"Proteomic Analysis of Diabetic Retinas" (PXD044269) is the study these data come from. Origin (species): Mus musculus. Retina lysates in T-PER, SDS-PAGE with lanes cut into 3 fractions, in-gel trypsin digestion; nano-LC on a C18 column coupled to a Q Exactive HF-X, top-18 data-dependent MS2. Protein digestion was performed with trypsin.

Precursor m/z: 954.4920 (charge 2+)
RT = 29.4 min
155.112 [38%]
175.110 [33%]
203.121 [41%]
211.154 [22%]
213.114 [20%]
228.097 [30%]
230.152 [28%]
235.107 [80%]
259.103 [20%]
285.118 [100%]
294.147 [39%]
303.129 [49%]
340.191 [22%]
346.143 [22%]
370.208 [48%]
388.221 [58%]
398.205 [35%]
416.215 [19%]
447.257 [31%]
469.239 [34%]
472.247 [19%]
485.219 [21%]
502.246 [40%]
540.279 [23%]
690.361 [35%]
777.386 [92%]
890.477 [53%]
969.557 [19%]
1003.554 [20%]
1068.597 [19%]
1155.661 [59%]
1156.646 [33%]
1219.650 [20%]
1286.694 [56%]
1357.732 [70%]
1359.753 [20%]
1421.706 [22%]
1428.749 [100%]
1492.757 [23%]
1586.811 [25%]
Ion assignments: 294.147 (y2 +M(ox)K) | 1219.650 (y10) | 1421.706 (y12 +AM) | 1492.757 (y13 +A) | 303.129 (b4) | 416.215 (b5 +I) | 969.557 (y8-CH4SO) | 1286.694 (y11-CH4SO) | 1357.732 (y12-CH4SO) | 228.097 (b3-H2O) | 285.118 (b4-H2O) | 398.205 (b5-H2O) | 469.239 (b6-H2O) | 540.279 (b7-H2O)
Candidate peptides: {"SGTGIAAMSVMRPELIM(ox)K": "90%"}
Modified residues: oxidation on M17; Molecular formula: C80H142N22O25S3; Calculated monoisotopic mass: 1906.9679 Da; Precursor mass error: +0.8 ppm; Matched intensity: 35%; From protein: V-type proton ATPase 16 kDa proteolipid subunit c (Atp6v0c, P63082); Protein positions: 37-54; Observed mass: 1906.969 Da; Order not fixed by the main ion series: S1-G4, A7-M8, S9-I16, M17-K18